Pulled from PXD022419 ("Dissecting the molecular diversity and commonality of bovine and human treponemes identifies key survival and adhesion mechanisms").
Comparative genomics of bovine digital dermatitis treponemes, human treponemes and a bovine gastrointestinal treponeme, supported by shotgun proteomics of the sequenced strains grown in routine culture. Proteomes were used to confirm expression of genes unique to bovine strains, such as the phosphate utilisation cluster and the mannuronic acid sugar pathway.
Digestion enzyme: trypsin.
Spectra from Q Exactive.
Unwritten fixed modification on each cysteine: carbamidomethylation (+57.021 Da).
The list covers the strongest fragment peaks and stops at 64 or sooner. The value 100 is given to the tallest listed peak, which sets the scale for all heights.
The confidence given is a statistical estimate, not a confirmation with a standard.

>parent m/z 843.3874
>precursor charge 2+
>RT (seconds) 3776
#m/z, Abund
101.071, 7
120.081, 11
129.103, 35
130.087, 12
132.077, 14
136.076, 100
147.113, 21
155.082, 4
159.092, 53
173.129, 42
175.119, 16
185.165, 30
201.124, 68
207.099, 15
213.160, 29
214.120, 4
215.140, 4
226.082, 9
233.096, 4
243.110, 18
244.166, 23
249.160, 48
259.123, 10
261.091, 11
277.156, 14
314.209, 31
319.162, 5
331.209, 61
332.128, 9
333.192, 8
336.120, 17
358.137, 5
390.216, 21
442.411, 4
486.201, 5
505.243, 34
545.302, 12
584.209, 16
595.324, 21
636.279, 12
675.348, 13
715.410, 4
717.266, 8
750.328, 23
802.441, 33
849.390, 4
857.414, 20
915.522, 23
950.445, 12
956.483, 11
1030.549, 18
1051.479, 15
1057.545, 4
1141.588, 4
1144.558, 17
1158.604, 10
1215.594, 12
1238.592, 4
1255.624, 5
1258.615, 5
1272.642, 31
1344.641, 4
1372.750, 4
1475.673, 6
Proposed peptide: IYGDWTTVNMN(deam)GWK
Posterior probability: 0.99
Modified residues: deamidation on N11 | Elemental formula: C77H108N18O23S | Precursor mass error: +2.8 ppm | Intensity explained: 37% | Backbone bonds with an ion: 10 of 13 | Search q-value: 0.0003 | Measured neutral mass: 1684.760 Da | Residues the ladder does not order: I1-Y2, G3-W5
Annotated peaks:
136.076,imm Y
159.092,imm W
249.160,a2
129.103,y1-H2O
505.243,y4
750.328,y6
147.113,y1
390.216,y3
336.120,int. YGD
1051.479,y9
277.156,b2
636.279,y5
950.445,y8
130.087,y1-NH3
333.192,y2
849.390,y7